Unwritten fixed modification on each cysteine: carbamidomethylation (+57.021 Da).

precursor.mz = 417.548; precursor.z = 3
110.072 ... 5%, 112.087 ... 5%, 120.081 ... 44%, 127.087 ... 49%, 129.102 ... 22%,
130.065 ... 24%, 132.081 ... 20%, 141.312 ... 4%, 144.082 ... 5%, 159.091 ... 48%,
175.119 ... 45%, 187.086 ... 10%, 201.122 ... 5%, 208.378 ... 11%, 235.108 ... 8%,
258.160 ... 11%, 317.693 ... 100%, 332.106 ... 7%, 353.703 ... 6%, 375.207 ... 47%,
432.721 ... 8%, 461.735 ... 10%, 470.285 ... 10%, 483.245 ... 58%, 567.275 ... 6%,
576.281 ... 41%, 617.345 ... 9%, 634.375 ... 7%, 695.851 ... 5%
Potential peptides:
* VWTDDFGVRR (almost certain)
Modified residues: none | Chemical formula: C56H83N17O16 | Calculated monoisotopic mass: 1249.6204 Da | Intensity explained: 71% | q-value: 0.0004 | Protein: Sarcosine dehydrogenase, mitochondrial (SARDH, Q9UL12) | Residues: 242-251 | Species: Homo sapiens | Neutral mass: 1249.622 Da | Order not shown by the fragments: F6-R9
Identified fragments:
175.119: y1
634.375: y5
317.693: y5++
375.207: y6++
432.721: y7++
483.245: y8++
576.281: y9++
470.285: y4-NH3
617.345: y5-NH3
567.275: y9-H2O++
258.160: a2
332.106: int. TDD
112.087: imm R-NH3
120.081: imm F
159.091: imm W

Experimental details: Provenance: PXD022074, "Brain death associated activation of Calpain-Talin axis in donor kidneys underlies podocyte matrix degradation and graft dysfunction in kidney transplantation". The material is from Homo sapiens. Sample conditions: run type: fraction series; material: kidney cortex biopsy, pooled; fraction: gel slice 08. Digested with trypsin. Spectrometer: Q Exactive HF.